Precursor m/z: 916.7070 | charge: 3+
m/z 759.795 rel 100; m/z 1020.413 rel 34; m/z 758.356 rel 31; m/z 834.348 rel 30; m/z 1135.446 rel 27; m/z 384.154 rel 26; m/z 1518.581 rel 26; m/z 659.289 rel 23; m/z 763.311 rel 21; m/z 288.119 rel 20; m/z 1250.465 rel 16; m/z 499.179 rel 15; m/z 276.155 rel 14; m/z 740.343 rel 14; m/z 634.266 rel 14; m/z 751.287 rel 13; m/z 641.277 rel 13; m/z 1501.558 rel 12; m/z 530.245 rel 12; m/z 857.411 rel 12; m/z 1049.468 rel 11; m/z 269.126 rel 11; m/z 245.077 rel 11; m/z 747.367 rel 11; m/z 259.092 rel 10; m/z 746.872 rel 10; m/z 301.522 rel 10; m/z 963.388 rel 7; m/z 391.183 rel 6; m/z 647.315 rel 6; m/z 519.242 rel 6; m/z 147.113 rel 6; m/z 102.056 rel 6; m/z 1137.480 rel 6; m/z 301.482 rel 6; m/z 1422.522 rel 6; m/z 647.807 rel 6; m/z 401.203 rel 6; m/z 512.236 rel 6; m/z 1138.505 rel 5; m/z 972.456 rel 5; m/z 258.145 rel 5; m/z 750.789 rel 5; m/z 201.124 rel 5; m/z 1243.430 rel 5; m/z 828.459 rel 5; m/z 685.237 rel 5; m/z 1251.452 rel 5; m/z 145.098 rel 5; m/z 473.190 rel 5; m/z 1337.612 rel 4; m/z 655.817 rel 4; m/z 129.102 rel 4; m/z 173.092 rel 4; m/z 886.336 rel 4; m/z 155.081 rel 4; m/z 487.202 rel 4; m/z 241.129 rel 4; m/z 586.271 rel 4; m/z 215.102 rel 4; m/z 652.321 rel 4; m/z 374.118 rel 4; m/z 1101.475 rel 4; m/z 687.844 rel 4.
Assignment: TADLEEVVDEEPGNDDGEAEDQDEK
Confidence: very strong, 99%
PTMs: none
Molecular formula: C109H166N28O55
Theoretical neutral mass: 2747.1053 Da
Mass error: -2.2 ppm
Intensity explained: 80%
Bond coverage: 19 of 24
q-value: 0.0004
Source protein: SRSF protein kinase 2 (SRPK2, A0A8V0Y823)
Protein positions: 359-383
Protein's organism: Gallus gallus
Neutral mass: 2747.099 Da
Residues whose order the peaks leave open: T1-A2, V8-D9, P12-N14
Assigned peaks:
* 102.056 = immonium E
* 129.102 = y1-18
* 145.098 = a2
* 147.113 = y1
* 155.081 = b2-18
* 173.092 = b2
* 215.102 = int VD
* 245.077 = int DE
* 258.145 = y2-18
* 259.092 = int EE
* 269.126 = int PGN
* 276.155 = y2
* 288.119 = b3
* 374.118 = int DEE
* 384.154 = int PGND
* 391.183 = y3
* 401.203 = b4
* 473.190 = y8-18(2+)
* 487.202 = int DLEE
* 499.179 = int PGNDD
* 512.236 = b5-18
* 519.242 = y4
* 530.245 = b5
* 634.266 = y5
* 641.277 = b6-18
* 659.289 = b6
* 740.343 = b7-18
* 750.789 = y14-18(2+)
* 751.287 = y14-17(2+)
* 758.356 = b7
* 759.795 = y14(2+)
* 763.311 = y6
* 834.348 = y7
* 963.388 = y8
* 972.456 = b9
* 1020.413 = y9
* 1135.446 = y10
* 1250.465 = y11
* 1501.558 = y14-17
* 1518.581 = y14

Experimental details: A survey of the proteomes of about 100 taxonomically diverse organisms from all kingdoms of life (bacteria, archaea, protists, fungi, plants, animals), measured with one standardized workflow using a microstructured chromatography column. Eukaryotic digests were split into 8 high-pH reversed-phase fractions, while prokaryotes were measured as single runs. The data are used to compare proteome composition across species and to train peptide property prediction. Recorded for this sample: organism: Gallus gallus; fraction: high-pH fraction 7. Proteolysis: trypsin. Instrument and fragmentation method: Q Exactive, HCD.